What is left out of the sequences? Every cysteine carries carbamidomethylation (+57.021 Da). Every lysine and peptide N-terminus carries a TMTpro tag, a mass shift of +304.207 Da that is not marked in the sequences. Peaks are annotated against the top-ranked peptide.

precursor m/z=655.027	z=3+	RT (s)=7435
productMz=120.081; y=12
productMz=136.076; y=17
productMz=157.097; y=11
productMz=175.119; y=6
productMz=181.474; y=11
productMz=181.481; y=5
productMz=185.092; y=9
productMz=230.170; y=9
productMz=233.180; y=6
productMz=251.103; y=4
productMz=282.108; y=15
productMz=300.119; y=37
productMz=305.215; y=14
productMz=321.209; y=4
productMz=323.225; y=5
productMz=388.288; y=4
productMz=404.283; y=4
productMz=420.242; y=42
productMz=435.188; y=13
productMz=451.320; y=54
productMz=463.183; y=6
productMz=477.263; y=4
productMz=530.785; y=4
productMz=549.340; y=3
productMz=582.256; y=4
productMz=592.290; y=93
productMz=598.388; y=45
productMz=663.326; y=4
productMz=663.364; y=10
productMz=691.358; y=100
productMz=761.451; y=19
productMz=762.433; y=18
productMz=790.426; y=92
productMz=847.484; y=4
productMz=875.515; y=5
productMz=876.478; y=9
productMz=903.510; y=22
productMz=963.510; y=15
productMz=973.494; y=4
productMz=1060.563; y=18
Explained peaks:
y1 451.320
y2 598.388
y3 761.451
y4 876.478
y5 963.510
y6 1060.563
y6++ 530.785
b1 420.242
b2 477.263
b3 592.290
b4 691.358
b5 790.426
b6 903.510
a4 663.364
a5 762.433
a6 875.515
int. PS-CO 157.097
int. PS 185.092
int. PSD-H2O 282.108
int. PSD 300.119
int. PSDY 463.183
F immonium 120.081
Y immonium 136.076
whole tag 305.215
Shortlist: {"N[Deamidated]GDVVIPSDYFK": "99%"}
Chemical formula: C78[13C]14H141N15[15N]4O27
Monoisotopic mass: 1962.0595 Da
Backbone bonds with an ion: 11 of 11
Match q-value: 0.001
Protein match: Neogenin (Neo1, P97798)
Position in protein: 388-399
Taxon: Mus musculus
Residues whose order the peaks leave open: none

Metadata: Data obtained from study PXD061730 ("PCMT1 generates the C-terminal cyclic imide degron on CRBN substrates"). The study covers Homo sapiens and Mus musculus. Proteins were subjected to digestion with trypsin. Setup: Orbitrap Eclipse, HCD.